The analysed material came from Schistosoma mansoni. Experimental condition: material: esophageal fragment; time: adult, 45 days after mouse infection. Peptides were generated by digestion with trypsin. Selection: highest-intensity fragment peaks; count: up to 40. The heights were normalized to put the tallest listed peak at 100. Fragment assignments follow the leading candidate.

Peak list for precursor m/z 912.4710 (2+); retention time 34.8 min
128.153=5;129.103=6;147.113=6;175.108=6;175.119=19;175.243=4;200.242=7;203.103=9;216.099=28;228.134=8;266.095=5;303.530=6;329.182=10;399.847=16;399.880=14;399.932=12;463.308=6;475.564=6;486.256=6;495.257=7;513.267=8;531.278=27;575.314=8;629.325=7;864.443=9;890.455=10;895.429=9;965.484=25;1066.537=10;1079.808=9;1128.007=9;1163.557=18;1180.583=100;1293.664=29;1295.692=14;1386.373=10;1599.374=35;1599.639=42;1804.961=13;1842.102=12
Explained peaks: 147.113 is y1 +K, 575.314 is y5, 864.443 is y8 +TTS, 965.484 is y9 +T, 1066.537 is y10 +T, 1180.583 is y11 +N, 1293.664 is y12 +I, 203.103 is b2 +TT, 531.278 is b5 +TNL, 129.103 is y1-H2O, 1163.557 is y11-NH3, 513.267 is b5-H2O, 175.108 is a2, 216.099 is internal TN, 228.134 is internal NL, 329.182 is internal TNL
Rank 1: TTTNLINTTTTSNNTVK
Posterior probability: 99%
Molecular formula: C74H130N22O31; Monoisotopic mass: 1822.9272 Da; Mass error: +0.1 ppm; Matched intensity: 52%; Cleavages seen: 8 of 16; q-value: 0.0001; Observed mass: 1822.927 Da